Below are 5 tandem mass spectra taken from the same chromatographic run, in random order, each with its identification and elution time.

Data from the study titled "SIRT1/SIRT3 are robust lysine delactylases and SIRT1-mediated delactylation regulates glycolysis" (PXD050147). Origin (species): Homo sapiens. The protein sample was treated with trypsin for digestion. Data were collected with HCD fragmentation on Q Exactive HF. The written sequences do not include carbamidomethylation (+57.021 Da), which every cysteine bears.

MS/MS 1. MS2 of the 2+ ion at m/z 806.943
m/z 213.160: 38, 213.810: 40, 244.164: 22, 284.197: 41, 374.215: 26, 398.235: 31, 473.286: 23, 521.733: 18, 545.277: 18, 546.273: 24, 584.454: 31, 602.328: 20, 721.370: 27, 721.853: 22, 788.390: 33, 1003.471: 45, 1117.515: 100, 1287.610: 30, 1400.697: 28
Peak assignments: 374.215 (y3+ +AQR); 473.286 (y4+ +V); 602.328 (y5+ +E); 788.390 (y7+ +GE); 1003.471 (y9+ +SQ); 1117.515 (y10+ +N); 1287.610 (y11+ +K[Acetyl]); 1400.697 (y12+ +L); 213.160 (b2+ +VI); 284.197 (int. LK[Acetyl])
Candidates, best first: {"VILK[Acetyl]NSQGEEVAQR": "90%"}
tR = 38.0 min

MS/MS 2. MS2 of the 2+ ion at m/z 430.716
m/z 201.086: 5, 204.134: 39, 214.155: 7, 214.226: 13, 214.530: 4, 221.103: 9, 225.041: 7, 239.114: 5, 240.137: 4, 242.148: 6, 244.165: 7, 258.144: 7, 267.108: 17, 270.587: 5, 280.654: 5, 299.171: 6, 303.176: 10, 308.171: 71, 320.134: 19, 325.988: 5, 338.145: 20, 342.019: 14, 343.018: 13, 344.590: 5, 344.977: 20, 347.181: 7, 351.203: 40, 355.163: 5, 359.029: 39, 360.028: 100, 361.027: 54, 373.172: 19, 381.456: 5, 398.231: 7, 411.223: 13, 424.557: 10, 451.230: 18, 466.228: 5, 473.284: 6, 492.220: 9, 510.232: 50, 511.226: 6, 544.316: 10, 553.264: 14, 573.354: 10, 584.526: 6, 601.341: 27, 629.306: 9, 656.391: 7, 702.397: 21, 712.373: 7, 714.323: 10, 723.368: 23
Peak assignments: 204.134 (y2+ +GK); 351.203 (y3+ +F); 466.228 (y4+ +D); 553.264 (y5+ +S); 723.368 (y6+ +K[Acetyl]); 308.171 (b2+ +HK[Acetyl]); 510.232 (b4+ +SD); 714.323 (b6+ +FG); 492.220 (b4-H2O+); 355.163 (int. K[Acetyl]SD-H2O); 373.172 (int. K[Acetyl]SD)
Candidates, best first: {"HK[Acetyl]SDFGK": "99%"}
tR = 7.7 min

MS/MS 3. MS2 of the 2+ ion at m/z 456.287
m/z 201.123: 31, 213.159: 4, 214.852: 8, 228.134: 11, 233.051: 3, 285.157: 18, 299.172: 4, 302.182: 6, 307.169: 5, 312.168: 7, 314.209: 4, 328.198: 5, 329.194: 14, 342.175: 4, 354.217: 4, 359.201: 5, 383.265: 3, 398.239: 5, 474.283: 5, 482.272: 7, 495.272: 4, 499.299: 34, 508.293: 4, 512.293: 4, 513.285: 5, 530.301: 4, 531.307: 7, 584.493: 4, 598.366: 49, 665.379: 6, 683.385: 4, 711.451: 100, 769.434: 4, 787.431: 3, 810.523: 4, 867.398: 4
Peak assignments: 329.194 (y3+ +GPR); 499.299 (y4+ +K[Acetyl]); 598.366 (y5+ +V); 711.451 (y6+ +I); 810.523 (y7+ +V); 201.123 (b2+ +TV); 314.209 (b3+ +I); 312.168 (y3-NH3+); 482.272 (y4-NH3+); 213.159 (int. VI); 228.134 (int. K[Acetyl]G); 383.265 (int. IVK[Acetyl])
Candidates, best first: {"TVIVK[Acetyl]GPR": "99%"}
tR = 27.1 min

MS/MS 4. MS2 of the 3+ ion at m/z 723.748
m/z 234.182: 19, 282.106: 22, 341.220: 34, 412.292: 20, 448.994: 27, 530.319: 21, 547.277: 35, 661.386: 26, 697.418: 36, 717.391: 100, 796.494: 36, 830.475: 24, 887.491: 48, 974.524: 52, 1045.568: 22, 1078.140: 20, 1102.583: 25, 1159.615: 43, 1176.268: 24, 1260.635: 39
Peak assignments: 547.277 (y5+); 717.391 (y7+ +GL); 830.475 (y8+ +L); 887.491 (y9+ +G); 974.524 (y10+ +S); 1045.568 (y11+ +A); 1102.583 (y12+ +G); 1159.615 (y13+ +G); 1260.635 (y14+ +T); 697.418 (b7+); 796.494 (b8+ +V); 661.386 (b15-H2O++); 341.220 (int. K[Acetyl]GL)
Candidates, best first: {"SVK[Acetyl]GLVAVITGGASGLGLATAER": "95%"}
tR = 118.1 min

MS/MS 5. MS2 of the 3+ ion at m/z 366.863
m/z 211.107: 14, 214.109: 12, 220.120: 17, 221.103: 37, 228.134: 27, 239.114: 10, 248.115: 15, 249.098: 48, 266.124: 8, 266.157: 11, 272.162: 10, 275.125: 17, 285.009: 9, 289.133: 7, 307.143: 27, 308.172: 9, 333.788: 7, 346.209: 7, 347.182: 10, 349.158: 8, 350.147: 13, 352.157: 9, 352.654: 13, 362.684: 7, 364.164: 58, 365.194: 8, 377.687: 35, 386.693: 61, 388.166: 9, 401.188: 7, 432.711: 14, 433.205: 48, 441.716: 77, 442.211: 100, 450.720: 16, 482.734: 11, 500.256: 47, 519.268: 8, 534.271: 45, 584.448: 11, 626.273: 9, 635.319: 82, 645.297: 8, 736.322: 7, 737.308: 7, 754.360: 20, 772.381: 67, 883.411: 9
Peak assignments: 307.143 (y2+ +CK); 364.164 (y3+ +G); 534.271 (y4+ +K[Acetyl]); 635.319 (y5+ +T); 772.381 (y6+ +H); 386.693 (y6++); 450.720 (y7++ +Q); 500.256 (y8++ +V); 289.133 (y2-H2O+); 754.360 (y6-H2O+); 377.687 (y6-H2O++); 883.411 (y7-NH3+); 441.716 (y7-H2O++); 442.211 (y7-NH3++); 221.103 (int. HT-H2O); 228.134 (int. VQ); 239.114 (int. HT); 266.124 (int. QH); 272.162 (int. TK[Acetyl]); 365.194 (int. VQH); 388.166 (int. K[Acetyl]GC)
Candidates, best first: {"VVQHTK[Acetyl]GCK": "99%"}
tR = 6.7 min